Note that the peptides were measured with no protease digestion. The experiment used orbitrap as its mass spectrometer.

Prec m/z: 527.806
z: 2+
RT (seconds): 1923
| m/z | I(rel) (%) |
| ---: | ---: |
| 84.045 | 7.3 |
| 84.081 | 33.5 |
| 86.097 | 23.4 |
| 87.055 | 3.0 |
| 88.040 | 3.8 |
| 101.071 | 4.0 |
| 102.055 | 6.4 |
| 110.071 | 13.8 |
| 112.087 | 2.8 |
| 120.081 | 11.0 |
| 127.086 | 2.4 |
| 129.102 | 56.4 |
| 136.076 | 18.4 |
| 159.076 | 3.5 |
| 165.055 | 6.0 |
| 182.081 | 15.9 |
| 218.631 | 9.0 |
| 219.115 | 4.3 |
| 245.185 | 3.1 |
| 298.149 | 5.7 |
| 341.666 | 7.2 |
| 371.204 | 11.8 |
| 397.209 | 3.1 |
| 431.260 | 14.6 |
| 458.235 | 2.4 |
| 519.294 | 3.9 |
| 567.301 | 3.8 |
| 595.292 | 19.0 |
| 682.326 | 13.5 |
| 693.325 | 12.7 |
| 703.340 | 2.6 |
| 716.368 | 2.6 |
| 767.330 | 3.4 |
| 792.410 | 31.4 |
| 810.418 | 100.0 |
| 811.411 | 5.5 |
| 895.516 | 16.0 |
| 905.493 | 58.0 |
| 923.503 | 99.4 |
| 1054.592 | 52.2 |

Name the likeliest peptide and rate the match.
1. RVDSHSKIL | 99%

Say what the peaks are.
810.42 -> b7, 923.50 -> b8, 905.49 -> b8-H2O, 1054.59 -> parent, 84.08 -> imm(K-NH3), 792.41 -> b7-H2O, 86.10 -> imm(L/I), 595.29 -> b5, 110.07 -> imm(H), 682.33 -> b6, 371.20 -> b3, 341.67 -> b6++, 298.15 -> b5++, 519.29 -> parent-NH3++, 88.04 -> imm(D), 567.30 -> a5, 245.19 -> y2, 112.09 -> imm(R-NH3), 458.24 -> b4

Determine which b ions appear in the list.
b3, b4, b5, b6, b7 and b8.

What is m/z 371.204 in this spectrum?
At m/z 371.204 the ion is b3, which denotes the first 3 residues (RVD), charge 1+.

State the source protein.
COP9 signalosome complex subunit 1 (GPS1, Q13098), residues 416 to 424.